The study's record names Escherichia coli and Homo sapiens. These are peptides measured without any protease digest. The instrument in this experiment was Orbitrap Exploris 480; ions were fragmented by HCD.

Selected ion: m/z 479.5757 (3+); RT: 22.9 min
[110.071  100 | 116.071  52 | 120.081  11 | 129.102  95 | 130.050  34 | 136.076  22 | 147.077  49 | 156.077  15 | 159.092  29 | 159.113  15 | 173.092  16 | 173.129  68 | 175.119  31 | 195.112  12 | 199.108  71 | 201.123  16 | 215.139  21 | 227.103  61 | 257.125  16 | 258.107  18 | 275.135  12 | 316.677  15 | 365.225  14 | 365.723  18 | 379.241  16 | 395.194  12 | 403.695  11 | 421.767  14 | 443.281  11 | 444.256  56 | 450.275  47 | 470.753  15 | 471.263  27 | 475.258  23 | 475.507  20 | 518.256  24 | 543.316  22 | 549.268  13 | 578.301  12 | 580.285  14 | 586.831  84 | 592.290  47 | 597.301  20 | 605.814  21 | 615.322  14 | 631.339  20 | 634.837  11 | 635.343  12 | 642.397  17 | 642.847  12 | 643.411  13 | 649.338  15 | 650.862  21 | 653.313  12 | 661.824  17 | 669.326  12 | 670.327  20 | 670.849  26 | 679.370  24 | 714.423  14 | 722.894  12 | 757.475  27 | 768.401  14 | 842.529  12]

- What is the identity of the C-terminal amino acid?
  Q, glutamine.

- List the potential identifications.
  PEINTNHLDKQQ
Confidence in the match: 99%

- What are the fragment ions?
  {"Imm-H": 110.071, "y1-NH3": 130.050, "y1": 147.077, "a2": 199.108, "b2": 227.103, "y2-H2O": 257.125, "y2-NH3": 258.107, "y2": 275.135, "b7++": 403.695, "y4": 518.256, "y9++": 549.268, "y10-NH3++": 597.301, "y10++": 605.814, "y5": 631.339, "y11-NH3++": 661.824, "b6": 669.326, "y11++": 670.327, "y6": 768.401}